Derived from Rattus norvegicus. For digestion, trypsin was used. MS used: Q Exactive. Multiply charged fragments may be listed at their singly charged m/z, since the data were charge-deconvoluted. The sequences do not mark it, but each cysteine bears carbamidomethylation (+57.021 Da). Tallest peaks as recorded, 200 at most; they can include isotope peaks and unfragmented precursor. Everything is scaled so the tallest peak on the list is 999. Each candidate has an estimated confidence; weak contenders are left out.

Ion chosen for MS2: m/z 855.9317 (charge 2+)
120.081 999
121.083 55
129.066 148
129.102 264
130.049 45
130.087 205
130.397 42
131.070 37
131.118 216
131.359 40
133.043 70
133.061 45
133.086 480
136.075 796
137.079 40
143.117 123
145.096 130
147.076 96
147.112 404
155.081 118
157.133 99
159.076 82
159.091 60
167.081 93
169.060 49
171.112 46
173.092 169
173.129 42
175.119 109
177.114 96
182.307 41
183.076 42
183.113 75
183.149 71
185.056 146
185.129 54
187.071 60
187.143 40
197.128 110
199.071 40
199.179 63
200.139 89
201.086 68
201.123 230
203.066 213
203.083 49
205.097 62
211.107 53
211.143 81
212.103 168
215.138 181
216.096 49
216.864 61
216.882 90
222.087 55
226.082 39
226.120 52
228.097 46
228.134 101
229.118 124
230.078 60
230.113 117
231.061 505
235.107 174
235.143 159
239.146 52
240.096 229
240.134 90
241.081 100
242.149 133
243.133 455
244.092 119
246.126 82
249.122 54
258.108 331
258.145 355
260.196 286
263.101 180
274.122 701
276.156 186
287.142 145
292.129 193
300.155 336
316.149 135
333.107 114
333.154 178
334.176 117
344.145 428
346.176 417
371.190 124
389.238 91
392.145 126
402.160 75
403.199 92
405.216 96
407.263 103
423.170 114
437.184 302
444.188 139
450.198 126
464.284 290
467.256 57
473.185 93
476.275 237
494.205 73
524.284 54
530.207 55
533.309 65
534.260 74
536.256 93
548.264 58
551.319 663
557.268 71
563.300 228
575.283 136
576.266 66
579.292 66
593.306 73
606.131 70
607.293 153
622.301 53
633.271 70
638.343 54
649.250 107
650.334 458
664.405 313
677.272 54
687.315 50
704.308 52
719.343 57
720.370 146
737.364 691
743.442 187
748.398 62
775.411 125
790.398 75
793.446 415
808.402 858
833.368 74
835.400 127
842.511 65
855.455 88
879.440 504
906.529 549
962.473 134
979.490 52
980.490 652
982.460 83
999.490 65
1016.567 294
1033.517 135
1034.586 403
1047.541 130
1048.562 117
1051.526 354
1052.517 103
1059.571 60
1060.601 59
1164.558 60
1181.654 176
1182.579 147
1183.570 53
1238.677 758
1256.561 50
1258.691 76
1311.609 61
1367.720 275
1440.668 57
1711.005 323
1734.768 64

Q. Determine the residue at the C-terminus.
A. Lysine, symbol K.

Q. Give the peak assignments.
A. imm F = 120.081, y11+ = 1238.677, y5+ = 551.319, y8+ = 906.529, b2+ = 231.061, b3+ = 344.145, y7+ = 793.446, y1+ = 147.112, y9+ = 1034.586, ISG internal = 258.145, LEG internal = 300.155, y6+ = 664.405, y9-H2O+ = 1016.567, y4+ = 464.284, y2+ = 260.196, y12+ = 1367.720, y1-H2O+ = 129.102, a2+ = 203.066, y1-NH3+ = 130.087, SGF internal = 292.129, GFQ internal = 333.154, y10+ = 1181.654, a3+ = 316.149, QLE internal = 371.190, y3+ = 407.263, b4+ = 473.185, ISG-H2O internal = 240.134, y5-H2O+ = 533.309, b5+ = 530.207, imm F isotope = 121.083, b6+ = 677.272

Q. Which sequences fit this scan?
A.
  DDLEGFQLEISGFLK - 99%

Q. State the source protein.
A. Family with sequence similarity 98, member B (Fam98b, D4AE02), residues 75 to 89; the same sequence is also encoded elsewhere (other genes: 2).

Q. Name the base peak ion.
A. m/z 120.081 corresponds to imm F, i.e. the immonium ion of phenylalanine.

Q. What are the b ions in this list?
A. b2, b3, b4, b5 and b6.

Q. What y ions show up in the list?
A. y1, y2, y3, y4, y5, y6, y7, y8, y9, y10, y11 and y12.